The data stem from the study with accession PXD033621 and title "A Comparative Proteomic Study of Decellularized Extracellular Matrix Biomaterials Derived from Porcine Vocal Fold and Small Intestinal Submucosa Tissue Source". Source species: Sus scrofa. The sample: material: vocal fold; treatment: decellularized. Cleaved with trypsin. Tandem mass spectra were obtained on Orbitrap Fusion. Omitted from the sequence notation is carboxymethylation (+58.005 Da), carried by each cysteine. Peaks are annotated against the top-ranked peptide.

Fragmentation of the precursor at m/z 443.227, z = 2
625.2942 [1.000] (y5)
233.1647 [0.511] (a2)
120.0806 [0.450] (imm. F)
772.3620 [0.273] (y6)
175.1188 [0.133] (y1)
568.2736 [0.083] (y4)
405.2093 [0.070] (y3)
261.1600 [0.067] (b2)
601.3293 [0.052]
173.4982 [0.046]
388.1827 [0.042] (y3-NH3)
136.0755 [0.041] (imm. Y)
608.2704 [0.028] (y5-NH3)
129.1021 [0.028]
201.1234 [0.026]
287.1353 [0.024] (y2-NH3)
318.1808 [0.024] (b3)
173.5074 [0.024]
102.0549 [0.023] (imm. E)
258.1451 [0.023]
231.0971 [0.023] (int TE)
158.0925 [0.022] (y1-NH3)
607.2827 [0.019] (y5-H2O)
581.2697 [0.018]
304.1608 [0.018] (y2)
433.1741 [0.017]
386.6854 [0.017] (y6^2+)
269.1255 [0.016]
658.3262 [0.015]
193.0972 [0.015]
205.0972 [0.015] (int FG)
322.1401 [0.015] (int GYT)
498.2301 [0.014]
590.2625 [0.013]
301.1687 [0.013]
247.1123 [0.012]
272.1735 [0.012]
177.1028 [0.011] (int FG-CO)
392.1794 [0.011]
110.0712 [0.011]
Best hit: LFGYTER - very high
Theoretical neutral mass: 884.4392 Da; Matched intensity: 89%; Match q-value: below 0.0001; Order not fixed by the main ion series: none